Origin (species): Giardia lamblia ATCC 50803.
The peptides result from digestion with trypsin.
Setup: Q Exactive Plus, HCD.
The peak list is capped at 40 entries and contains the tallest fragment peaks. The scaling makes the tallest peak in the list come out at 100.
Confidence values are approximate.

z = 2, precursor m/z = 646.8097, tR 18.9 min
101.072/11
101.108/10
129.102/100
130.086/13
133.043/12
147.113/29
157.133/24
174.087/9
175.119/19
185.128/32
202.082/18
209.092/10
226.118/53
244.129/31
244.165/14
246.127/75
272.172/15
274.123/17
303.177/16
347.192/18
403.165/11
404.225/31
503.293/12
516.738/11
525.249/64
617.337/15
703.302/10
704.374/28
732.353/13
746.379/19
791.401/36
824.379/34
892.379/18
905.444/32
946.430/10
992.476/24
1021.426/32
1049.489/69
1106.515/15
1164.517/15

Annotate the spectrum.
y1+ (147.113), y3+ (347.192), y7+ (824.379), y9+ (1049.489), y9++ (525.249), y10+ (1164.517), b2+ (244.129), b8+ (946.430), y1-H2O+ (129.102), y1-NH3+ (130.086), y9-NH3++ (516.738), b2-H2O+ (226.118), a1+ (101.108), int PQSFQD (703.302), imm Q (101.072)

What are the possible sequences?
* KDPQSFQDAEK (confidence 0.99)
Probably mixed in: LANSNSSNVTGAR, charge 2, m/z 645.82; its peaks: y1+ (175.119), b2+ (185.128), y3+ (303.177), y4+ (404.225), y5+ (503.293), y6+ (617.337), y7+ (704.374), y8+ (791.401), y9+ (905.444), y10+ (992.476), y11+ (1106.515)